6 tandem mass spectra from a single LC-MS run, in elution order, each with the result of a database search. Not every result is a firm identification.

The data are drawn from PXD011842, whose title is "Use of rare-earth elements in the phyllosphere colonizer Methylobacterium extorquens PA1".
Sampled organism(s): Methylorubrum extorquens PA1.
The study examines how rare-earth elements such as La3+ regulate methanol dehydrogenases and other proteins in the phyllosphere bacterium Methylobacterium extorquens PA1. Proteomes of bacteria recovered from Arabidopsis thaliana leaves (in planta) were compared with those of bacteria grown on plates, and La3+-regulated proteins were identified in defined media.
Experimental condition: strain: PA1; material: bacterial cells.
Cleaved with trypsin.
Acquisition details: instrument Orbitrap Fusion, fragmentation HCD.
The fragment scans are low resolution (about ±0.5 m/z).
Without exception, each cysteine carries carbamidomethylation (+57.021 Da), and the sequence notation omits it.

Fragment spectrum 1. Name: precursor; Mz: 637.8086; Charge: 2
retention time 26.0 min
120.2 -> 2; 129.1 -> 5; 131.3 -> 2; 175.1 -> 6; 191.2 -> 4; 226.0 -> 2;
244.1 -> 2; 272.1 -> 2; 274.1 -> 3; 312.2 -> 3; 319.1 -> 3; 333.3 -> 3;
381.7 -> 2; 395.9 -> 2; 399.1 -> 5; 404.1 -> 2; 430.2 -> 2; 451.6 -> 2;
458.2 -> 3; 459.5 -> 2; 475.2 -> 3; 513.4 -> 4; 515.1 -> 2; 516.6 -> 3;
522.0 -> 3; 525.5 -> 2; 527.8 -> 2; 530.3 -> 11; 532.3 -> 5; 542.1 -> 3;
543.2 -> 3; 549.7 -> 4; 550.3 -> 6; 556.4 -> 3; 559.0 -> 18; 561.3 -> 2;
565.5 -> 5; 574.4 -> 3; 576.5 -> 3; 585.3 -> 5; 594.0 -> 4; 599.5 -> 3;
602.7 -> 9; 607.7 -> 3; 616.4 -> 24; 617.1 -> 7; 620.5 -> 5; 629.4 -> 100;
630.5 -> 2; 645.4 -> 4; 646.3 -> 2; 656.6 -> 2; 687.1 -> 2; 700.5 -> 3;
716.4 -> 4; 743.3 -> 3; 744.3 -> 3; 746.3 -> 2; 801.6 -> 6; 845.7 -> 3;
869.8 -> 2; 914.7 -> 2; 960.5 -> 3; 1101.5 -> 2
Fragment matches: {"y10++": 559.0, "y1": 175.1, "y5": 532.3, "y6": 645.4, "y7": 716.4, "b6": 743.3, "y4": 475.2, "y4-NH3": 458.2, "y9": 960.5, "b3": 430.2, "y6 13C": 646.3}
Putative peptide: [Carbamyl]-DRDEAIGNSVR, probability 0.75
Measured neutral mass: 1273.603 Da

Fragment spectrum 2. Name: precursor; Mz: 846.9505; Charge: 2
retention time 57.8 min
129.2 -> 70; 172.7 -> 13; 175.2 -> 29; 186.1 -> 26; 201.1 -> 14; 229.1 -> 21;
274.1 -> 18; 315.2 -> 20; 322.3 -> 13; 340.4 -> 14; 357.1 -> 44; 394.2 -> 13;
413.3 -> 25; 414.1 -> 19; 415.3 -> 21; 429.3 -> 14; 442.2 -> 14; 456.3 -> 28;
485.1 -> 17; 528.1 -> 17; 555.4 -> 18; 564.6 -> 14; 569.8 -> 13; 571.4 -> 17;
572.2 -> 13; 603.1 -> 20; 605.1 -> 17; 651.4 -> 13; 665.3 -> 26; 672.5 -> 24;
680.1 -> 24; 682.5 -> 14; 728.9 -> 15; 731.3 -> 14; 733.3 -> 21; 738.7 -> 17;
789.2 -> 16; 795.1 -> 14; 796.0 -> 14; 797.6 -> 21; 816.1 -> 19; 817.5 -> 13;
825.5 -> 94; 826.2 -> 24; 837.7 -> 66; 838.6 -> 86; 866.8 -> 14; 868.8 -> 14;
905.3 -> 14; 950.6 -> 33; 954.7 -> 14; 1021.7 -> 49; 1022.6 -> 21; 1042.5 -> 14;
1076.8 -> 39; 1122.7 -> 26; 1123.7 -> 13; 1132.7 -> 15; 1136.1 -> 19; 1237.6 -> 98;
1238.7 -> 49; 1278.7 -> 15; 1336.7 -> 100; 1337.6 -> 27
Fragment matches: {"y12": 1336.7, "y11": 1237.6, "y9": 1021.7, "y11 13C": 1238.7, "b3": 357.1, "y8": 950.6, "y1": 175.2, "b4": 456.3, "y12 13C": 1337.6, "y10": 1122.7, "b6": 672.5, "b2": 229.1, "y13++": 733.3, "y9 13C": 1022.6, "b5": 571.4, "b10": 1042.5, "b3-NH3": 340.4, "a2": 201.1, "y10 13C": 1123.7, "y5": 651.4}
Putative peptide: [Carbamyl]-GKKVDTALADLEFSR, probability 0.80
Measured neutral mass: 1691.886 Da

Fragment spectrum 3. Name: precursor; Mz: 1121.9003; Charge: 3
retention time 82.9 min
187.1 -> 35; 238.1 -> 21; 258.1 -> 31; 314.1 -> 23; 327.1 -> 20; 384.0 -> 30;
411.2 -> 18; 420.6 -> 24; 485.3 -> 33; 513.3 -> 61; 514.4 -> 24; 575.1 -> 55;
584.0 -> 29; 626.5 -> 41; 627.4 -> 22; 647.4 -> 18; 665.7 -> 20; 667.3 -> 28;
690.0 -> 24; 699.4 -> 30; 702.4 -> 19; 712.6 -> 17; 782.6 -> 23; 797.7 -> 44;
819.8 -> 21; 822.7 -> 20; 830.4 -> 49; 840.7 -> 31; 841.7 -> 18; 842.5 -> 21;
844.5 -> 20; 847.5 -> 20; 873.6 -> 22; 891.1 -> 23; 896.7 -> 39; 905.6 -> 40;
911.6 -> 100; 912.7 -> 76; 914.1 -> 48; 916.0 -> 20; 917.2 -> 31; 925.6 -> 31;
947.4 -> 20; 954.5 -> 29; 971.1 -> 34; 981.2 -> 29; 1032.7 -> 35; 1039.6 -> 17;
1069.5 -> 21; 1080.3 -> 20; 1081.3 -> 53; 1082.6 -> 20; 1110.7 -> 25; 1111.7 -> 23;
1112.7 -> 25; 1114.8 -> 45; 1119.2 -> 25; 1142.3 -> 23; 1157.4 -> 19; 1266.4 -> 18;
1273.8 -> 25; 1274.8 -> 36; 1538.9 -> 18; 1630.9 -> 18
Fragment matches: {"b9": 911.6, "b5": 513.3, "y6": 830.4, "y16++": 914.1, "b6": 626.5, "y8": 1032.7, "b8": 840.7, "b12++": 584.0, "y5": 667.3, "b5 13C": 514.4, "b6++": 314.1, "b6 13C": 627.4, "b8-H2O": 822.7, "b24-H2O++": 1157.4, "b8 13C": 841.7, "b15++": 712.6}
Putative peptide: RDAAVLTLAPSAAGEIPAPTDEALTTYYENNK as its M+1 isotope, probability 0.90
Modified residues: none | Matched intensity: 30% | Measured neutral mass: 3362.679 Da (M+1 peak) | Residues whose order the peaks leave open: R1-V5, T7-L8, P10-A12, A13-E15, P17-L24, Y28-K32

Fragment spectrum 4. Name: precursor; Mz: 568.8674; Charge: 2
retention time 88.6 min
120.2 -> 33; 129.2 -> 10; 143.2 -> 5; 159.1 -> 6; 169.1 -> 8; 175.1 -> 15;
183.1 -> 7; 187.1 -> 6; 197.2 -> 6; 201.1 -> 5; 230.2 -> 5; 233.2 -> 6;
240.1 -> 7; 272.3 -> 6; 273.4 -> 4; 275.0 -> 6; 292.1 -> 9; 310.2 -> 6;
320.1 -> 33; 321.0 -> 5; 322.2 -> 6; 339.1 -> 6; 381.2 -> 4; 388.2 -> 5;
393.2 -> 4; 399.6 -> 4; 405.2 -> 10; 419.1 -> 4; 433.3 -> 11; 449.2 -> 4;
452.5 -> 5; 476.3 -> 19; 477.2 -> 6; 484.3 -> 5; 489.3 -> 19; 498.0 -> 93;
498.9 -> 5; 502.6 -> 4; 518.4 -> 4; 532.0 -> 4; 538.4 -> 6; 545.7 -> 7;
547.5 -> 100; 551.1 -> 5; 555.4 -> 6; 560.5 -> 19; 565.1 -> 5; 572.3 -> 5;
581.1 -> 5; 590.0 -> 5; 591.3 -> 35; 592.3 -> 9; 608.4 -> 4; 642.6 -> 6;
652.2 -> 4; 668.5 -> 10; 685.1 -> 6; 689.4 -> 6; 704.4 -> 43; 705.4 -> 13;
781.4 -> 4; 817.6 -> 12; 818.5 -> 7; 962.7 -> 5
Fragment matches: {"b5-H2O": 547.5, "y9++": 498.0, "y1": 175.1, "y6-NH3": 668.5, "b2": 240.1, "y5-NH3": 555.4, "b3": 339.1, "y4-NH3": 484.3, "b1": 143.2, "y3": 388.2, "b4": 452.5, "b9": 962.7, "y5": 572.3, "y7-NH3": 781.4}
Putative peptide: [Carbamyl]-VPVLLALGRR, probability 0.85
Modified residues: carbamylation on the N-terminus | Matched intensity: 37% | Measured neutral mass: 1135.720 Da | Residues whose order the peaks leave open: A6-L7, G8-R9

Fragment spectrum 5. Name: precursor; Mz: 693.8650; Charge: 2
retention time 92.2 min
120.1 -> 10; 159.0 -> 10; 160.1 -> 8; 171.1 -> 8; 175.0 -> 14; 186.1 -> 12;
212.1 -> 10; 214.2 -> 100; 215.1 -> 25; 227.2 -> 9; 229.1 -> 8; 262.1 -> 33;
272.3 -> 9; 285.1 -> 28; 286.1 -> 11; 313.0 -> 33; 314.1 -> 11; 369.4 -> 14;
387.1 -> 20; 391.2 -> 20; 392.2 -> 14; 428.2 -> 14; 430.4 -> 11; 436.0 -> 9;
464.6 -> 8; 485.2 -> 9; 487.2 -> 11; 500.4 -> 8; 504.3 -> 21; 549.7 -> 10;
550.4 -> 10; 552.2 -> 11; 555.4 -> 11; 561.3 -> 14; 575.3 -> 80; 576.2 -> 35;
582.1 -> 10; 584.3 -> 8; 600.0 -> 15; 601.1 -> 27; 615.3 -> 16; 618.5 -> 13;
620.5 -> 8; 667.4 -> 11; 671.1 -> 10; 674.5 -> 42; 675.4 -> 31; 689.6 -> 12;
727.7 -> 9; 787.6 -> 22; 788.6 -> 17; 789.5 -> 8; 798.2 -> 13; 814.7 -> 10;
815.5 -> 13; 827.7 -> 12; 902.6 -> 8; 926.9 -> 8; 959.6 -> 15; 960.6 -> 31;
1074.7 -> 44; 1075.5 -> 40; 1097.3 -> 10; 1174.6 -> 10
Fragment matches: {"b2": 214.2, "y5": 575.3, "y10": 1074.7, "y6": 674.5, "y5 13C": 576.2, "b3": 313.0, "y2": 262.1, "a3": 285.1, "y7": 787.6, "y4": 504.3, "y3": 391.2, "y9": 959.6, "y1": 175.0, "b4": 428.2, "a2": 186.1, "y4-NH3": 487.2, "b6-H2O": 582.1, "b5": 485.2, "y8": 902.6}
Putative peptide: [Carbamyl]-GIVDGDLVALESR, probability 0.90
Modified residues: carbamylation on the N-terminus | Matched intensity: 48% | Measured neutral mass: 1385.715 Da | Residues whose order the peaks leave open: G1-I2

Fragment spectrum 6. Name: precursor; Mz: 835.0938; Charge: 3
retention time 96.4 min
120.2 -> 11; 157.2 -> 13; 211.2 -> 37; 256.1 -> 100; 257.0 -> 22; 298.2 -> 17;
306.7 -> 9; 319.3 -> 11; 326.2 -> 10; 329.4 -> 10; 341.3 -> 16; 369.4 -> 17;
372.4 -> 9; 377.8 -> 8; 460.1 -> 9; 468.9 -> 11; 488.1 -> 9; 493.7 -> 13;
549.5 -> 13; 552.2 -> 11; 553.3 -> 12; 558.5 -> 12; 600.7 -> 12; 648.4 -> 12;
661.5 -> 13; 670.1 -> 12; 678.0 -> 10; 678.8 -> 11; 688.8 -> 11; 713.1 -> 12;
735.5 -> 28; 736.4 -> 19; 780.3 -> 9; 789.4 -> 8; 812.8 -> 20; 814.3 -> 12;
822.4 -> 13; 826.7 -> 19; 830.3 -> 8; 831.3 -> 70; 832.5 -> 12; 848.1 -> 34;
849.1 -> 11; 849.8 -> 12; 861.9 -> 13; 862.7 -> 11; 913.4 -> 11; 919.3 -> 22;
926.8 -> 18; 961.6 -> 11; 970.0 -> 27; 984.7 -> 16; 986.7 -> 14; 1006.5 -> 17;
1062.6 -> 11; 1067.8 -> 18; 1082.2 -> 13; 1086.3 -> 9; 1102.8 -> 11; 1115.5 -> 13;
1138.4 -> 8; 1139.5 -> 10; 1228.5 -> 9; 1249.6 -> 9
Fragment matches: {"b3": 256.1, "y7": 848.1, "y6": 735.5, "y16++": 970.0, "b4": 369.4, "y5": 549.5, "b7-H2O": 648.4, "immonium F": 120.2, "y7 13C": 849.1, "y8": 961.6, "y3": 319.3, "y9": 1062.6}
Putative peptide: AAIIPVTPFQQN[Deamidated]CTLIWDDATK, probability 0.35 or AAIIPVTPFQQNCTLIWDDATK as its M+1 isotope, probability 0.25 or AAIIPVTPFQQ[Deamidated]NCTLIWDDATK, probability 0.15 or AAIIPVTPFQ[Deamidated]QNCTLIWDDATK, probability 0.15
Measured neutral mass: 2502.260 Da